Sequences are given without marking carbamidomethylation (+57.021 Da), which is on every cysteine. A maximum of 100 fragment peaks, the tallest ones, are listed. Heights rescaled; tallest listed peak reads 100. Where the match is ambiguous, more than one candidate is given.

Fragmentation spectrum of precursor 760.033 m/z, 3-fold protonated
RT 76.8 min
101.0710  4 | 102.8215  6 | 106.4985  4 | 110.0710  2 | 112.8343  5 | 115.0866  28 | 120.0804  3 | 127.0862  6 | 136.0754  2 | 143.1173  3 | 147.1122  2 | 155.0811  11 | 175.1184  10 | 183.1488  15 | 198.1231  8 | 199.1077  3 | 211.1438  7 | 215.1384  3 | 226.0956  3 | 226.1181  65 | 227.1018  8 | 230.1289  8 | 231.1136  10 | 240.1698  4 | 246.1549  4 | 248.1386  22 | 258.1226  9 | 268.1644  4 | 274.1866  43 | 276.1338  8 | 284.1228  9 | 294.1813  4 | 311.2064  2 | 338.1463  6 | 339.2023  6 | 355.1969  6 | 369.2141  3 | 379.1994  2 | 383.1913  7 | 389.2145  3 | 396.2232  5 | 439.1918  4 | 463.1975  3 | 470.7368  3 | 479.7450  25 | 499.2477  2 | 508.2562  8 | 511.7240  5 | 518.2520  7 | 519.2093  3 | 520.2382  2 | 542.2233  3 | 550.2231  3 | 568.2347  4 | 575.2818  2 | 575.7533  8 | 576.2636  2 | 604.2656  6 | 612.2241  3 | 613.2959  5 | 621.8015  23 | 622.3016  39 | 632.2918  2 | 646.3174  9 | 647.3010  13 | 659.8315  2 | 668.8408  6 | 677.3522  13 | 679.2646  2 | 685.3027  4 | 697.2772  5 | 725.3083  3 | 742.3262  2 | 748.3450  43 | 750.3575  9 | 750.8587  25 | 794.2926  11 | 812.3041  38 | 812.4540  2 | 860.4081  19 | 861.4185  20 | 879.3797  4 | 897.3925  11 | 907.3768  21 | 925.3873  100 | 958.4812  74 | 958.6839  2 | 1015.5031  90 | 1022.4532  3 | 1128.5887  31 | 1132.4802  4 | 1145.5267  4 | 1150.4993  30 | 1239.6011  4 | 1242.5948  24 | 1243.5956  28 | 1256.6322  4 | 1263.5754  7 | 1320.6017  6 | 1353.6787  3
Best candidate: EAHTEEDLPQIGPITEEDVR
Confidence: very high, 99%
Elemental formula: C96H152N26O38
Calculated monoisotopic mass: 2277.0761 Da
Matched intensity: 65%
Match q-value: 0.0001
Ions assigned:
m/z 925.3873: b8
m/z 1015.5031: y9
m/z 958.4812: y8
m/z 226.1181: internal-PQ
m/z 274.1866: y2
m/z 748.3450: y6
m/z 812.3041: b7
m/z 1128.5887: y10
m/z 1150.4993: b10
m/z 479.7450: y8^2+
m/z 907.3768: b8-H2O
m/z 183.1488: internal-LP-CO
m/z 677.3522: y12^2+
m/z 647.3010: y5
m/z 897.3925: a8
m/z 794.2926: b7-H2O
m/z 155.0811: internal-GP
m/z 175.1184: y1
m/z 508.2562: y9^2+
m/z 575.7533: b10^2+
m/z 198.1231: internal-PQ-CO
m/z 518.2520: y4
m/z 211.1438: internal-LP
m/z 1263.5754: b11
m/z 1320.6017: b12
m/z 339.2023: internal-LPQ
m/z 668.8408: y12-NH3^2+
m/z 338.1463: b3
m/z 127.0862: internal-GP-CO
m/z 511.7240: b9^2+
m/z 396.2232: internal-PQIG
m/z 697.2772: b6
m/z 439.1918: b4
m/z 568.2347: b5
m/z 1132.4802: b10-H2O
m/z 268.1644: internal-IGP
m/z 101.0710: imm. Q
m/z 685.3027: internal-PITEED
m/z 463.1975: b8^2+
m/z 389.2145: y3
m/z 550.2231: b5-H2O
m/z 470.7368: y8-H2O^2+
m/z 215.1384: internal-IT
m/z 369.2141: internal-GPIT
m/z 679.2646: b6-H2O
m/z 499.2477: y9-H2O^2+
m/z 110.0710: imm. H
m/z 632.2918: b11^2+

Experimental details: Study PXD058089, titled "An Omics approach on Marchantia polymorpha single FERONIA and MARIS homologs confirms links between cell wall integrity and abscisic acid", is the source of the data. Derived from Marchantia polymorpha. The sample: run type: fraction series; material: thallus with rhizoids; pooled conditions: Tak-1, Tak-2, Mpfer-1, Mpmri-1; extract: strong cation exchange fractionation; fraction: SCX fraction 5. The proteins were cleaved with trypsin. Instrument = Q Exactive Plus; fragmentation = HCD.